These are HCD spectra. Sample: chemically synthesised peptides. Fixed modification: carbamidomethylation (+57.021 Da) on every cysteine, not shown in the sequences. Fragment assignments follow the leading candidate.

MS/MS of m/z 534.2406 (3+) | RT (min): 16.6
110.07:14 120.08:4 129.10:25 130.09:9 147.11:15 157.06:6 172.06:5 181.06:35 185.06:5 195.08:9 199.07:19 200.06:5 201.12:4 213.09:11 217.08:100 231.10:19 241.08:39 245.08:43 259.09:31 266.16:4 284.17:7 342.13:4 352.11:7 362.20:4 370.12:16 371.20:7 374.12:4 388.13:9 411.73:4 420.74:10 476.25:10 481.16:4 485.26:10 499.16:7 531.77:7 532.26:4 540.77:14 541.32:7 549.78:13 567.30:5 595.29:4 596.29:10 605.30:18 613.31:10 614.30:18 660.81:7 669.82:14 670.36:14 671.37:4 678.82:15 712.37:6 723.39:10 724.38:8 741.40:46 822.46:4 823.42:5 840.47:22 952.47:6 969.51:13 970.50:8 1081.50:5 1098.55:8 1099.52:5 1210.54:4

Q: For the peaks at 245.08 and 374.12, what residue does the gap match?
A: Delta = 129.04; match: glutamate (E) (residue mass 129.04).

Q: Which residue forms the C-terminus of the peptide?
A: K = lysine.

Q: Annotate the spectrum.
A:
* 110.07 = immonium H
* 129.10 = y1-18
* 130.09 = y1-17
* 147.11 = y1
* 217.08 = a2
* 231.10 = EE-28 internal
* 241.08 = EE-18 internal
* 245.08 = b2
* 259.09 = EE internal
* 266.16 = y2-18
* 284.17 = y2
* 362.20 = y6-18^2
* 370.12 = EEE-18 internal
* 371.20 = y6^2
* 374.12 = b3
* 388.13 = EEE internal
* 411.73 = y7-18^2
* 420.74 = y7^2
* 476.25 = y8-18^2
* 485.26 = y8^2
* 540.77 = y9-18^2
* 541.32 = y4
* 549.78 = y9^2
* 605.30 = y10-18^2
* 614.30 = y10^2
* 669.82 = y11-18^2
* 670.36 = y5
* 678.82 = y11^2
* 723.39 = y6-18
* 724.38 = y6-17
* 741.40 = y6
* 822.46 = y7-18
* 840.47 = y7
* 969.51 = y8
* 1098.55 = y9

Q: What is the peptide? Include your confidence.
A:
- DEEEEEVAERTHK	0.99

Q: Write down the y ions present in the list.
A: y1, y2, y4, y5, y6, y7, y8, y9, y10 and y11.

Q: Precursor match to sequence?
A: Expected m/z 534.2410; deviation -0.8 ppm.